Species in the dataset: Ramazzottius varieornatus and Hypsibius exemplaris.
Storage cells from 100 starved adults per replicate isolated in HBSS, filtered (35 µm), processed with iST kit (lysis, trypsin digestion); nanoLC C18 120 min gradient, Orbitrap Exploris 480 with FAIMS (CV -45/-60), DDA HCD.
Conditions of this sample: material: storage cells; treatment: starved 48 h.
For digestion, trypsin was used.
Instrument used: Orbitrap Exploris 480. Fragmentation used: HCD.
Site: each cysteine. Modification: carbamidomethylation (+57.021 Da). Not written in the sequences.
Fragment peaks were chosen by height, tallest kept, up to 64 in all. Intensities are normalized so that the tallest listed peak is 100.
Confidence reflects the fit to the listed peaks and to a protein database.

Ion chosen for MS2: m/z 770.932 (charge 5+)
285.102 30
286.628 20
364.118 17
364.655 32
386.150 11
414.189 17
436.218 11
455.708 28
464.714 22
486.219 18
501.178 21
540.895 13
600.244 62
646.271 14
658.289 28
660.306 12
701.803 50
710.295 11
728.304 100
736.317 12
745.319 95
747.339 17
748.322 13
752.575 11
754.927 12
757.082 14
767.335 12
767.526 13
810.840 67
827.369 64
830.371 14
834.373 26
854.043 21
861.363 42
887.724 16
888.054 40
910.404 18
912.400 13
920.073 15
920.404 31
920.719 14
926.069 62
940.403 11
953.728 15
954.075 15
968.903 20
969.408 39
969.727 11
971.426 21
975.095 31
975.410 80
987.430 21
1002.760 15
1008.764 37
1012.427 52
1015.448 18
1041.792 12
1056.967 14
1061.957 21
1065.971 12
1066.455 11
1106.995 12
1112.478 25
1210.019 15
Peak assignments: 436.218 = y4, 660.306 = y6, 747.339 = y7, 834.373 = y8, 971.426 = y9, 486.219 = y9^2, 658.289 = y12^2, 701.803 = y13^2, 745.319 = y14^2, 810.840 = y15^2, 540.895 = y15^3, 861.363 = y16^2, 940.403 = y18^2, 968.903 = y19^2, 1012.427 = y20^2, 1061.957 = y21^2, 1112.478 = y22^2, 830.371 = y25^3, 854.043 = y26^3, 887.724 = y27^3, 926.069 = y28^3, 1008.764 = y30^3, 1041.792 = y31^3, 285.102 = b2, 386.150 = b3, 501.178 = b4, 600.244 = b5, 728.304 = b6, 364.655 = b6^2, 827.369 = b7, 414.189 = b7^2, 464.714 = b8^2, 646.271 = b11^2, 736.317 = y14-H2O^2, 710.295 = b6-H2O, 910.404 = b8-H2O, 455.708 = b8-H2O^2, 1056.967 = b21-NH3^2, 1106.995 = b22-H2O^2, 767.335 = precursor-H2O^5, 767.526 = precursor-NH3^5, 364.118 = internal TM[+15.9949]D, 888.054 = y27^3 isotope, 969.408 = y19^2 isotope
ID: M[+15.9949]HTDVQVTM[+15.9949]DTAAGHTVSGGTTMSSSEQHSSSHSSSR [very high, 99%]
Modifications: oxidation on M1 and oxidation on M9; Formula: C149H240N50O64S3; Bonds covered: 26 of 36; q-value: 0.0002; Species: Ramazzottius varieornatus; Neutral mass: 3849.624 Da